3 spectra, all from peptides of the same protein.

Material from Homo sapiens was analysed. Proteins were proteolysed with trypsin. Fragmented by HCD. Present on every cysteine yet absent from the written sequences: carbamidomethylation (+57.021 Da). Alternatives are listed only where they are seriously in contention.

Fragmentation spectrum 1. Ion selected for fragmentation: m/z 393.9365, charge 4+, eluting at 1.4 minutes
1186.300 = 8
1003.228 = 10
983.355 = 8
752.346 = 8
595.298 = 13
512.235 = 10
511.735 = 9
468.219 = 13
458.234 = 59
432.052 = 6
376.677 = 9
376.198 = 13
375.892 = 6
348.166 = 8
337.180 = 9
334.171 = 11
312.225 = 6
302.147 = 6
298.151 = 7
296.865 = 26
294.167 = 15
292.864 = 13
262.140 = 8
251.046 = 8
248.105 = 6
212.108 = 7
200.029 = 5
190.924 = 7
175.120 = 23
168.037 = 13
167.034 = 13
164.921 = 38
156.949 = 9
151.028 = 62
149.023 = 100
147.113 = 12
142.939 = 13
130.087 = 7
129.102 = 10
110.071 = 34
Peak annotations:
* 175.120 = y1 +R
* 458.234 = y4 +GPE
* 595.298 = y5 +H
* 298.151 = y5^2
* 468.219 = y9^2
* 511.735 = y10^2 +S
* 294.167 = b2 +RH
* 212.108 = b3^2 +E
* 348.166 = b6^2 +QSG
* 752.346 = b7 +G
* 376.677 = b7^2
* 110.071 = imm. H
* 512.235 = y10^2+i
Best hit: RHEQSGGPEHGPER 0.99

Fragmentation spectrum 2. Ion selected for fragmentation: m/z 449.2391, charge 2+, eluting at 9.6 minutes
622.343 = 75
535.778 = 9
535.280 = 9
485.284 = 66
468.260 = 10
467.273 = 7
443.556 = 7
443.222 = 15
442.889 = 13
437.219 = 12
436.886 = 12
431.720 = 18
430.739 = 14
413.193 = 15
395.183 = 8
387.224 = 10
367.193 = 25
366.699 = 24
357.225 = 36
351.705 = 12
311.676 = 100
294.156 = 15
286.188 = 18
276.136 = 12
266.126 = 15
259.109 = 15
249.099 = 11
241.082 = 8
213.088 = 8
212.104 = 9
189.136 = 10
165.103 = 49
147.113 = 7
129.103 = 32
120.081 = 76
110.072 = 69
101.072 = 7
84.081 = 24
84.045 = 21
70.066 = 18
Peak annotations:
* 189.136 = y1 +R[Methyl]
* 286.188 = y2 +P
* 357.225 = y3 +A
* 485.284 = y4 +Q
* 622.343 = y5 +H
* 311.676 = y5^2
* 276.136 = b2 +FQ
* 413.193 = b3 +H
* 467.273 = y4-H2O
* 468.260 = y4-NH3
* 367.193 = y6-NH3^2
* 259.109 = b2-NH3
* 395.183 = b3-H2O
* 266.126 = QH internal
* 70.066 = imm. P
* 84.045 = imm. Q-NH3
* 101.072 = imm. Q
* 110.072 = imm. H
* 120.081 = imm. F
Best hit: FQHQAPR[Methyl] 0.99

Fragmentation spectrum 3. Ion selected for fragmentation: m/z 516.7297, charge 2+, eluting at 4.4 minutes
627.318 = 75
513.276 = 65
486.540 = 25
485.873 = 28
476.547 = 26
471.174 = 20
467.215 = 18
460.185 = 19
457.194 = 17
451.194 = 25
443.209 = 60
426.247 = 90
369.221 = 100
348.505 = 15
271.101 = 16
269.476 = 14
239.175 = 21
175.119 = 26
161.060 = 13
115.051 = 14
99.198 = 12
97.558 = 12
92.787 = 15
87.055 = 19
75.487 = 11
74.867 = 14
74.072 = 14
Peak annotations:
* 175.119 = y1 +R
* 369.221 = y3 +PP
* 426.247 = y4 +G
* 513.276 = y5 +S
* 627.318 = y6 +N
* 87.055 = imm. N
Best hit: GSNM[Oxidation]NSGPPR 0.99

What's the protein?
pre-mRNA 3' end processing protein WDR33 (WDR33, Q9C0J8).

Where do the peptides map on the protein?
FQHQAPR (17-23), RHEQSGGPEHGPER (974-987), GSNMNSGPPR (1316-1325).

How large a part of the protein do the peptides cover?
Residues covered: 31; residues in the protein: 1336; coverage: 2%.